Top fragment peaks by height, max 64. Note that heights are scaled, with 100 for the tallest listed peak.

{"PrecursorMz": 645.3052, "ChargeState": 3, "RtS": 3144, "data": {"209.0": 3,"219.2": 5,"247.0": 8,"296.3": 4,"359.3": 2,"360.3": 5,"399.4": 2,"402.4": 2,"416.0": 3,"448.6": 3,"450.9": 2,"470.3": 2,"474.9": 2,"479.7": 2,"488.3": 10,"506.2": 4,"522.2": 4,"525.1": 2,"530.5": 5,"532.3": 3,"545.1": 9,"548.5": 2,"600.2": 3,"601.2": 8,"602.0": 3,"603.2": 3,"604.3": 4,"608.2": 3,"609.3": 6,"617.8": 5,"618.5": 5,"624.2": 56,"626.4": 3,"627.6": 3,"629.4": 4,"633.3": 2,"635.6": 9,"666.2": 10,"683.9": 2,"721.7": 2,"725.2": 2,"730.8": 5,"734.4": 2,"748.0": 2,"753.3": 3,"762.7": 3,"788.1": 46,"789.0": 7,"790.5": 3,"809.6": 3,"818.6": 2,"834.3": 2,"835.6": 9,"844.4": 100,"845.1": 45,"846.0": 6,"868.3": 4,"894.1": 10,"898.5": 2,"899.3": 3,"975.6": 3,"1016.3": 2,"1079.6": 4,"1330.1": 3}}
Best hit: M(ox)VIDEELLGDGHSYSPR
Est. probability: 99%
Also possible: -
Elemental formula: C82H128N22O30S
Precursor error: +2.6 ppm
Explained intensity: 48%
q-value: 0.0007
From protein: Proteasome subunit beta type-4 (PSMB4, P28070)
Taxon: Homo sapiens
Explained peaks:
844.4: y15++
788.1: y14++ or b14++
894.1: y16++
666.2: y12++
488.3: y9++
545.1: y10++
835.6: y15-H2O++
601.2: y11++
247.0: b2+
609.3: y5+
360.3: b3+
219.2: a2+
604.3: b5+
522.2: y4+

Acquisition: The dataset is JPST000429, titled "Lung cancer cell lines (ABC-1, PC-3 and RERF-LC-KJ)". organism=Homo sapiens. The sample: strain: RERF-LC-KJ; material: cells; health: lung adenocarcinoma. Proteins were subjected to digestion with trypsin. The instrument in this experiment was LTQ Orbitrap; ions were fragmented by CID. Fragment tolerance: 0.5 m/z.